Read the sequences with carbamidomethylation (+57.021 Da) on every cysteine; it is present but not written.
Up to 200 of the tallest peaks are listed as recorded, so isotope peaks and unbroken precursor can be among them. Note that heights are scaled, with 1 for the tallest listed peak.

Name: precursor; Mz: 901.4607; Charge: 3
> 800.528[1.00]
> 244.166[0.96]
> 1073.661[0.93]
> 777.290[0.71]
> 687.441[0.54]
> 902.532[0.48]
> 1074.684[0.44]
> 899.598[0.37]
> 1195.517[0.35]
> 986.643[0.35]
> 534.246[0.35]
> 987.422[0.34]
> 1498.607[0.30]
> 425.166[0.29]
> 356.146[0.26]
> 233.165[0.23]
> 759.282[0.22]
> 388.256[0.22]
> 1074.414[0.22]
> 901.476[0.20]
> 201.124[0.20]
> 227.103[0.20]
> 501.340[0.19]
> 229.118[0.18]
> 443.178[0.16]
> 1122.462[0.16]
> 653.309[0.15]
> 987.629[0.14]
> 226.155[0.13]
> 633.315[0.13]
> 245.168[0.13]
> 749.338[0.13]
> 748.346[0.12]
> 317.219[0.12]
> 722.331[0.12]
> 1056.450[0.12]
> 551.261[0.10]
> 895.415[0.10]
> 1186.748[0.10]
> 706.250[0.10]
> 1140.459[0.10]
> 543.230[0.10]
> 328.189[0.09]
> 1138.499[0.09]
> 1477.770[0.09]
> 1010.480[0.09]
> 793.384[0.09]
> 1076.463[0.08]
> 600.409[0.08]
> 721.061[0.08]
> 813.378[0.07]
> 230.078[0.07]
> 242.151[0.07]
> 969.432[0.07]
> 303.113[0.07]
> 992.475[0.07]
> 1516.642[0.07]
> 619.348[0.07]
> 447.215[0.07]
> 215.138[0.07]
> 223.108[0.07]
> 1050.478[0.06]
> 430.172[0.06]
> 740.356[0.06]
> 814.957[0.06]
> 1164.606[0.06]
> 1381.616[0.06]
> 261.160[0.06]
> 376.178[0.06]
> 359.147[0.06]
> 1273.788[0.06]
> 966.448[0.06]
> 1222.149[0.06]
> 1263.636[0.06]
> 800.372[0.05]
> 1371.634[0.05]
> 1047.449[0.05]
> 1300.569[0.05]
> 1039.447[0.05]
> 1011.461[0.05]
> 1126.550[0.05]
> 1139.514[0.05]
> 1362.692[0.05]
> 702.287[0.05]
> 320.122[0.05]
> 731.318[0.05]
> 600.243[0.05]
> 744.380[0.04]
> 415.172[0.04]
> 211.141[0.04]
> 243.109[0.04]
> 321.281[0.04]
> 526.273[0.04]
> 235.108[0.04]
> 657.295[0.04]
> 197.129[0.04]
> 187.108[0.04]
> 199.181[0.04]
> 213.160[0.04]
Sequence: TDM(ox)GGPMAPLSPEESISSVLSVIAGLK
Confidence: low
Competing matches: TDMGGPM(ox)APLSPEESISSVLSVIAGLK (low)
The fragments leave the site open.
Source protein: Uncharacterized protein LOC550490 (zgc:86794, Q568E7)
Fragment annotation under the best match:
mz,ion
187.108,int SV
201.124,int LS
213.160,int VL
227.103,int PE
242.151,int IAG
317.219,y3
356.146,int PEE
388.256,y4
443.178,int SPEE
501.340,y5
600.409,y6
687.441,y7
706.250,b7
759.282,b8-H2O
777.290,b8
800.528,y8
814.957,y16^2
899.598,y9
969.432,b10-H2O
986.643,y10
987.422,b10
1056.450,b11-H2O
1073.661,y11
1186.748,y12
1273.788,y13
1300.569,b13
1498.607,b15-H2O
1516.642,b15

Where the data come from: Species sampled: Danio rerio. Experimental condition: material: regenerating mandible tissue. Proteolysis was carried out with trypsin. For these measurements the instrument was Q Exactive HF. Multiply charged fragments may be listed at their singly charged m/z, since the data were charge-deconvoluted.